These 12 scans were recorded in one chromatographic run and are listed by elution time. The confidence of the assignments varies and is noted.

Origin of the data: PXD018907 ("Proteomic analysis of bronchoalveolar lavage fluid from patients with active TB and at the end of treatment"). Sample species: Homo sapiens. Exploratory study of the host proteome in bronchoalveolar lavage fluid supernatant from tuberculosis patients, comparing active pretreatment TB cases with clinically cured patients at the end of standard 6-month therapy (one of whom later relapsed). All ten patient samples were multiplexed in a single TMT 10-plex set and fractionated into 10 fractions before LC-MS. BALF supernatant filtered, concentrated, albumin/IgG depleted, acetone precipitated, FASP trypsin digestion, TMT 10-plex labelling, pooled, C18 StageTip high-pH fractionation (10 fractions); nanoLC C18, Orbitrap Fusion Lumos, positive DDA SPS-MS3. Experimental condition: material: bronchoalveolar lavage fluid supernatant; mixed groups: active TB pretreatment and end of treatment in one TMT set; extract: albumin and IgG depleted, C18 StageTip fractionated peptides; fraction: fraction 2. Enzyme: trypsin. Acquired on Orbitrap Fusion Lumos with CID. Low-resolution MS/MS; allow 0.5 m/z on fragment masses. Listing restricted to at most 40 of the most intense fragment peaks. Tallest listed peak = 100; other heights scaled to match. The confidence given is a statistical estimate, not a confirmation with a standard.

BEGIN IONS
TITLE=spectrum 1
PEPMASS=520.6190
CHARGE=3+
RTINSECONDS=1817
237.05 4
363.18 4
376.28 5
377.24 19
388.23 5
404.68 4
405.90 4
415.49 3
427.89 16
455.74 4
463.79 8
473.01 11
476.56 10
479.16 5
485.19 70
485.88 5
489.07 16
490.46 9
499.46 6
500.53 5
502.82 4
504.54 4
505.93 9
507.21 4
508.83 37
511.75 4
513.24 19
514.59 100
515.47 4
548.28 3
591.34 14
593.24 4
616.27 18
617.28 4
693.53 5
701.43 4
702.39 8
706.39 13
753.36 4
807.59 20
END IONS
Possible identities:
#1 (tmt)-GTEVHTDTNK(tmt) (0.99)
Elemental formula: C60[13C]8H112N16[15N]2O23; Calculated mass: 1558.8357 Da; Cleavages seen: 7 of 9; Cleavage: one end was not made by the enzyme
Ions assigned: 376.28 y1 | 490.46 y2 | 591.34 y3 | 706.39 y4 | 473.01 y6^2 | 388.23 b2 | 616.27 b4 | 753.36 b5 | 377.24 b5^2 | 427.89 b6^2 | 485.19 b7^2 | 463.79 y6-18^2 | 513.24 y7-18^2 | 514.59 prec-18^3 | 617.28 b4+i

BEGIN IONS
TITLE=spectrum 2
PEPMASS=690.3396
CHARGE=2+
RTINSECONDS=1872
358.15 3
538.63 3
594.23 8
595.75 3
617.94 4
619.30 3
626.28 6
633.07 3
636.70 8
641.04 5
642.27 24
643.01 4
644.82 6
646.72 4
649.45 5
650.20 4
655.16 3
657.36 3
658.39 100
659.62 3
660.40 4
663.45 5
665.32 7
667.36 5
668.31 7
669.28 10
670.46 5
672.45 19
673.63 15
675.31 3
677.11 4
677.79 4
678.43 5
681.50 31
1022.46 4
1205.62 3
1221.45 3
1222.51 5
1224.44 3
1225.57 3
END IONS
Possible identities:
#1 (tmt)-QGQC(cam)C(cam)IAASR (0.50)
#2 another sequence or form (0.50)
Ions assigned: 1022.46 y9 | 358.15 b1 | 1205.62 b9 | 660.40 y6-17 | 675.31 a4 | 681.50 prec-18^2

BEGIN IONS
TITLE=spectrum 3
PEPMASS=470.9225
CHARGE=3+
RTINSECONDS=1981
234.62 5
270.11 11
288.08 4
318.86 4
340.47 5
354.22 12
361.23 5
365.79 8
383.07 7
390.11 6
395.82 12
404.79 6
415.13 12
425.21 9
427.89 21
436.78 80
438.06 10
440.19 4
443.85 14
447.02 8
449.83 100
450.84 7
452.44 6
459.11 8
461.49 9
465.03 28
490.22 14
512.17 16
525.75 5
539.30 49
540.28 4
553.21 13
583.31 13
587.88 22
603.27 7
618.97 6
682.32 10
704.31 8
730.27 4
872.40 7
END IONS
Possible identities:
#1 (tmt)-THAPATLEADR (0.99)
Elemental formula: C57[13C]4H100N17[15N]O20; Calculated mass: 1409.7466 Da; Cleavages seen: 8 of 10; Cleavage: one end was not made by the enzyme
Ions assigned: 361.23 y3 | 490.22 y4 | 603.27 y5 | 704.31 y6 | 872.40 y8 | 436.78 y8^2 | 234.62 b2^2 | 539.30 b3 | 270.11 b3^2 | 318.86 b4^2 | 354.22 b5^2 | 404.79 b6^2 | 461.49 b7^2 | 525.75 b8^2 | 618.97 b10^2 | 427.89 y8-18^2 | 395.82 b6-18^2 | 440.19 a2 | 465.03 prec-18^3 | 540.28 b3+i

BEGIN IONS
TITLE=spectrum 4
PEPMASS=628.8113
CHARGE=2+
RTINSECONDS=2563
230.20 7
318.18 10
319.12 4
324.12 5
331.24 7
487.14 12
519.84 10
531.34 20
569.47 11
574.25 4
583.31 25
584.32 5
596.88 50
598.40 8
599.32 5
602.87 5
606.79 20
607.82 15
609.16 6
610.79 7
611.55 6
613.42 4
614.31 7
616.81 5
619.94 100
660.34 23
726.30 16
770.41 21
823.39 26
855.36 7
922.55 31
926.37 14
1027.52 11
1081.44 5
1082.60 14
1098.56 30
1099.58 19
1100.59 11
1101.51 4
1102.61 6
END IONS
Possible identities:
#1 (tmt)-TAEEYVC(cam)R (0.99)
Elemental formula: C50[13C]4H86N13[15N]O18S; Calculated mass: 1255.6070 Da; Cleavages seen: 7 of 7; Cleavage: one end was not made by the enzyme
Ions assigned: 726.30 y5 | 855.36 y6 | 926.37 y7 | 331.24 b1 | 531.34 b3 | 660.34 b4 | 823.39 b5 | 922.55 b6 | 1082.60 b7 | 318.18 y2-17 | 619.94 prec-18^2

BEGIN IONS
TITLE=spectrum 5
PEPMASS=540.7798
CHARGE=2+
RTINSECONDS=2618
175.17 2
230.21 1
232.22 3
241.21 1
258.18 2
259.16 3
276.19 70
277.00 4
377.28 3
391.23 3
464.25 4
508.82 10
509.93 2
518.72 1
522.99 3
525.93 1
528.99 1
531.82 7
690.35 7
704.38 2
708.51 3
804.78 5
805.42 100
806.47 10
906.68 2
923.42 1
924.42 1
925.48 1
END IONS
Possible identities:
#1 (tmt)-FSPEN(deam)TR (0.99)
Elemental formula: C44[13C]4H74N11[15N]O16; Calculated mass: 1079.5450 Da; Cleavages seen: 5 of 6
Ions assigned: 175.17 y1 | 276.19 y2 | 391.23 y3 | 377.28 b1 | 464.25 b2 | 690.35 b4 | 805.42 b5 | 906.68 b6 | 258.18 y2-18 | 259.16 y2-17 | 531.82 prec-18^2 | 806.47 b5+i

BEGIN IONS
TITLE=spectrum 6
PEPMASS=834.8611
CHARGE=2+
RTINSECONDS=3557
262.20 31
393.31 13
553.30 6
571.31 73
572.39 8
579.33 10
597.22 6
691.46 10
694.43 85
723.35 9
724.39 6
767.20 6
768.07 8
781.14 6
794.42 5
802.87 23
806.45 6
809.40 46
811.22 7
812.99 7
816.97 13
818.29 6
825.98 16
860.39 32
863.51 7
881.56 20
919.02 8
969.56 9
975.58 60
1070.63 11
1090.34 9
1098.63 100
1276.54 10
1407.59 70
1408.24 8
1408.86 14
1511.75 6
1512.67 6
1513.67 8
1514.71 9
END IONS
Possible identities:
#1 (tmt)-YWN(deam)DC(cam)EPPDSR (0.99)
Elemental formula: C69[13C]4H102N17[15N]O25S; Calculated mass: 1667.7089 Da; Cleavages seen: 7 of 10
Ions assigned: 262.20 y2 | 571.31 y5 | 860.39 y7 | 975.58 y8 | 1090.34 y9 | 1276.54 y10 | 393.31 b1 | 579.33 b2 | 694.43 b3 | 809.40 b4 | 969.56 b5 | 1098.63 b6 | 1407.59 b9 | 553.30 y5-18 | 825.98 prec-18^2 | 572.39 y5+i

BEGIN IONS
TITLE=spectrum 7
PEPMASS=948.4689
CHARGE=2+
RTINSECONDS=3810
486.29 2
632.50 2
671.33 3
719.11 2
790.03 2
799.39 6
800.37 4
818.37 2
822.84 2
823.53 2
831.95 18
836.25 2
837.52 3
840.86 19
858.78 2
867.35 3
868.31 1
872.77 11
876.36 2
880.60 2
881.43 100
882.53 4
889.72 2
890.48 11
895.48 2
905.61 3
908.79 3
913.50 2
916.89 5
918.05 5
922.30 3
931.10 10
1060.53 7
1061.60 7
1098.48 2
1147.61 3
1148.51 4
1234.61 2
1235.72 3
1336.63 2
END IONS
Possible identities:
#1 (tmt)-QQNAQGGFSSTQDTVV (0.90)
Elemental formula: C76[13C]4H127N22[15N]O30; Calculated mass: 1894.9224 Da; Cleavages seen: 6 of 15; Cleavage: one end was not made by the enzyme
Ions assigned: 836.25 y8 | 671.33 b4 | 799.39 b5 | 913.50 b7 | 1060.53 b8 | 1147.61 b9 | 1234.61 b10 | 800.37 b5+i

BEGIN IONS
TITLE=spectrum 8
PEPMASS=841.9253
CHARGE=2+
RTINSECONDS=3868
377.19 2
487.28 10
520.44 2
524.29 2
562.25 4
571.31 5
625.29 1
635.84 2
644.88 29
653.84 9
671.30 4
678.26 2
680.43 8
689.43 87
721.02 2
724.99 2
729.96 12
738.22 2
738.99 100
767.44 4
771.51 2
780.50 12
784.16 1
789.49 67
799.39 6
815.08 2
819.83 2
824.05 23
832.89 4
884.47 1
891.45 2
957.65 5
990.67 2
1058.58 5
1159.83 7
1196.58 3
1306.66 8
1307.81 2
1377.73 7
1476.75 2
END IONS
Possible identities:
#1 (tmt)-QEPSQGTTTFAVTS (0.90)
Elemental formula: C69[13C]4H116N17[15N]O27; Calculated mass: 1681.8362 Da; Cleavages seen: 9 of 13; Cleavage: one end was not made by the enzyme
Ions assigned: 377.19 y4 | 524.29 y5 | 625.29 y6 | 884.47 y9 | 1196.58 y12 | 487.28 b2 | 671.30 b4 | 799.39 b5 | 957.65 b7 | 1058.58 b8 | 1306.66 b10 | 1377.73 b11 | 1476.75 b12 | 771.51 a5 | 832.89 prec-18^2 | 1307.81 b10+i

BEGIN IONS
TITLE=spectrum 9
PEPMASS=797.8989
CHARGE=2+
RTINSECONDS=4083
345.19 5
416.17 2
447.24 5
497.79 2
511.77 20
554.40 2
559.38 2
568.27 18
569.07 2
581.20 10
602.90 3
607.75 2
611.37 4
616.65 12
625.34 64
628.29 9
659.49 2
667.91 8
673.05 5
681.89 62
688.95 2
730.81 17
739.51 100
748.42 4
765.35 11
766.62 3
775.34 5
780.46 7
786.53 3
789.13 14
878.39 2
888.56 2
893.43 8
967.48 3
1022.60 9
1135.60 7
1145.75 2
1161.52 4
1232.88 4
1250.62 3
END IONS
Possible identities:
#1 (tmt)-DAPDHQELNLDV (0.99)
Elemental formula: C65[13C]4H108N17[15N]O25; Calculated mass: 1593.7838 Da; Cleavages seen: 10 of 11; Cleavage: one end was not made by the enzyme
Ions assigned: 967.48 y8 | 1250.62 y11 | 345.19 b1 | 416.17 b2 | 628.29 b4 | 765.35 b5 | 893.43 b6 | 447.24 b6^2 | 1022.60 b7 | 511.77 b7^2 | 1135.60 b8 | 568.27 b8^2 | 625.34 b9^2 | 681.89 b10^2 | 739.51 b11^2 | 1161.52 y10-18 | 581.20 y10-18^2 | 730.81 b11-17^2 or b11-18^2 | 789.13 prec-18^2

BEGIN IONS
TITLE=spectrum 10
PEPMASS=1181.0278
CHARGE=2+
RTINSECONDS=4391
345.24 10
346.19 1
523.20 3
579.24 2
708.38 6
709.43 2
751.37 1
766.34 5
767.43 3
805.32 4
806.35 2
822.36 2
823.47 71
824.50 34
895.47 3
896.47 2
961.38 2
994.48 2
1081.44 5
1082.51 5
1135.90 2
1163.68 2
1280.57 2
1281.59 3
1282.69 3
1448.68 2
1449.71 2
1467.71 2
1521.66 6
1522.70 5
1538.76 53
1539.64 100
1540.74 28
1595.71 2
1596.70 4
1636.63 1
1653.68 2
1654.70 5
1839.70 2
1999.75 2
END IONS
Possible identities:
#1 (tmt)-N(deam)SFEDPC(cam)SLSVENENYAR (0.98)
Elemental formula: C96[13C]4H150N25[15N]O38S; Calculated mass: 2360.0430 Da; Cleavages seen: 10 of 17
Ions assigned: 523.20 y4 | 766.34 y6 | 895.47 y7 | 994.48 y8 | 1081.44 y9 | 1281.59 y11 | 1538.76 y13 | 1653.68 y14 | 345.24 b1 | 579.24 b3 | 708.38 b4 | 823.47 b5 | 1280.57 b9 | 1595.71 b12 | 1521.66 y13-17 | 805.32 b5-18 | 1448.68 b11-18 | 709.43 b4+i | 767.43 y6+i | 824.50 b5+i | 896.47 y7+i | 1282.69 y11+i | 1522.70 y13-17+i

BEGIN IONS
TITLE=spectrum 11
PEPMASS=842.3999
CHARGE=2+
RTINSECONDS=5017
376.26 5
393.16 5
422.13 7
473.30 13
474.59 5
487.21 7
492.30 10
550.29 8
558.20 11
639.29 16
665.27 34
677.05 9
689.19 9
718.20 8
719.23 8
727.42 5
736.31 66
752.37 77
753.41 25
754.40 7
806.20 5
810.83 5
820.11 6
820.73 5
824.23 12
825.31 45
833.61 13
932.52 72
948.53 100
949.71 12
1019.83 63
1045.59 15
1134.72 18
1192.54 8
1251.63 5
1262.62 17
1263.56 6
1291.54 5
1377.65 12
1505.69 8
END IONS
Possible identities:
#1 (tmt)-YVM(ox)LPVADQDQC(cam) (0.99)
Elemental formula: C69[13C]4H115N16[15N]O24S2; Calculated mass: 1682.7847 Da; Cleavages seen: 10 of 11; Cleavage: one end was not made by the enzyme
Ions assigned: 422.13 y3 | 550.29 y4 | 665.27 y5 | 736.31 y6 | 932.52 y8 | 1045.59 y9 | 1192.54 y10 | 1291.54 y11 | 393.16 b1 | 492.30 b2 | 639.29 b3 | 752.37 b4 | 948.53 b6 | 1019.83 b7 | 1134.72 b8 | 1262.62 b9 | 1377.65 b10 | 1505.69 b11 | 718.20 y6-18 | 719.23 y6-17 | 833.61 prec-18^2 | 753.41 b4+i | 949.71 b6+i | 1263.56 b9+i

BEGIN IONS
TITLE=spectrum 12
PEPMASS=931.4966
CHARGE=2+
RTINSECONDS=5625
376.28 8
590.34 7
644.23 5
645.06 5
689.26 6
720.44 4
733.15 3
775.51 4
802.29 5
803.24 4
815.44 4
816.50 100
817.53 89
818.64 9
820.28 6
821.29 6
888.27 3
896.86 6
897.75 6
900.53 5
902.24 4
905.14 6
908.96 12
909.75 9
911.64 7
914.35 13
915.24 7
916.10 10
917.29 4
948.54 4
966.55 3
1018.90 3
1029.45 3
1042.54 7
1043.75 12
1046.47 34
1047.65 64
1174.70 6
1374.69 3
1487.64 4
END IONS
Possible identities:
#1 MEEVEAMLLPETLK(tmt) (0.85)
#2 another sequence or form (0.15)
Elemental formula: C79[13C]4H141N16[15N]O26S2; Calculated mass: 1860.9780 Da; Cleavages seen: 5 of 13
Ions assigned: 376.28 y1 | 590.34 y3 | 816.50 y5 | 1042.54 y7 | 689.26 b6 | 820.28 b7 | 1046.47 b9 | 911.64 y6-18 | 802.29 b7-18 | 1029.45 b9-17